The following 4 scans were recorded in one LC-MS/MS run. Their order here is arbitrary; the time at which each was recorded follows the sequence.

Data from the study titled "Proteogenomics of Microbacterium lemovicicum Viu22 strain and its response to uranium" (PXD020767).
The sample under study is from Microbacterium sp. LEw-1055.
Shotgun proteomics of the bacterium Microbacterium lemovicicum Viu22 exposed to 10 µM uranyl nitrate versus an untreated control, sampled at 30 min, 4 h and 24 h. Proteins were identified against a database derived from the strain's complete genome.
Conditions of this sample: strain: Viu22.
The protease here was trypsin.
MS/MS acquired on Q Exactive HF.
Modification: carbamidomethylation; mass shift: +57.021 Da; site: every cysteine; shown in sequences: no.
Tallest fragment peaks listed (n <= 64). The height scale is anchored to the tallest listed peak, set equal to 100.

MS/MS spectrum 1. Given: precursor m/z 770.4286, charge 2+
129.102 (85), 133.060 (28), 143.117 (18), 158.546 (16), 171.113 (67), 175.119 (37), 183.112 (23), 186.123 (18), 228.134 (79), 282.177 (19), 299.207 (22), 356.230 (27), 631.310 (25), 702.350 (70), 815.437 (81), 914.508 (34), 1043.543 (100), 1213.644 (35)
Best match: LGGVGIEVIAAENAAR
Reliability: high, 99%
Peaks accounted for: 175.119 y1, 631.310 y6, 702.350 y7, 815.437 y8, 914.508 y9, 1043.543 y10, 1213.644 y12, 171.113 b2, 228.134 b3, 143.117 a2
Recorded at 77.3 min

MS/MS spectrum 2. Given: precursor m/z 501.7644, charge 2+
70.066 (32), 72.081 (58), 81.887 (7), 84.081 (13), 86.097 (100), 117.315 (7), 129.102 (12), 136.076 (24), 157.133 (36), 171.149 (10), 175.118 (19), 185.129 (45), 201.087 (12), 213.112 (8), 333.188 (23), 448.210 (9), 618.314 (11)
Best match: LAAEAVDSAR
Reliability: high, 99%
Peaks accounted for: 175.118 y1, 333.188 y3, 448.210 y4, 618.314 y6, 185.129 b2, 157.133 a2, 201.087 internal-AE, 72.081 imm V, 86.097 imm L/I
Recorded at 23.6 min

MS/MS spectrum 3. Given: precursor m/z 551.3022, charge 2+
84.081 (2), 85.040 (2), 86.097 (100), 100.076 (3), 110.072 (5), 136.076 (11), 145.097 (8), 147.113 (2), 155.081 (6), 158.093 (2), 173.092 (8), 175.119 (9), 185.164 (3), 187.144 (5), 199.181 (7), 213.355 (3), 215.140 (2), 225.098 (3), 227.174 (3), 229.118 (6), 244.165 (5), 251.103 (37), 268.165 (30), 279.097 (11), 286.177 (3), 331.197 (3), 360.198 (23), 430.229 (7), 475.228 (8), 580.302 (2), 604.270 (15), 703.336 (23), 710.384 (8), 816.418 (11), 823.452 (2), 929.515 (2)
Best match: ATLLVEDGQR
Reliability: fairly high, 90%
Peaks accounted for: 175.119 y1, 360.198 y3, 475.228 y4, 604.270 y5, 703.336 y6, 816.418 y7, 929.515 y8, 173.092 b2, 286.177 b3, 158.093 y1-NH3, 155.081 b2-H2O, 268.165 b3-H2O, 145.097 a2, 187.144 internal-TL-CO, 199.181 internal-LL-CO, 215.140 internal-TL, 227.174 internal-LL, 229.118 internal-VE, 86.097 imm L/I
Recorded at 39.9 min

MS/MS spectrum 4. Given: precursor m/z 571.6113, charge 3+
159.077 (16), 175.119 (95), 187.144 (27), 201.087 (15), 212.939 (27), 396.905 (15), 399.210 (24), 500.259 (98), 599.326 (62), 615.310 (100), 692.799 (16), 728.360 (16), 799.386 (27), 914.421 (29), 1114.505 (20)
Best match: TLREDPSDAEVTSHR
Reliability: high, 99%
Peaks accounted for: 175.119 y1, 399.210 y3, 500.259 y4, 599.326 y5, 728.360 y6, 615.310 b5, 799.386 b7, 914.421 b8, 1114.505 b10, 187.144 a2, 201.087 internal-AE
Recorded at 20.0 min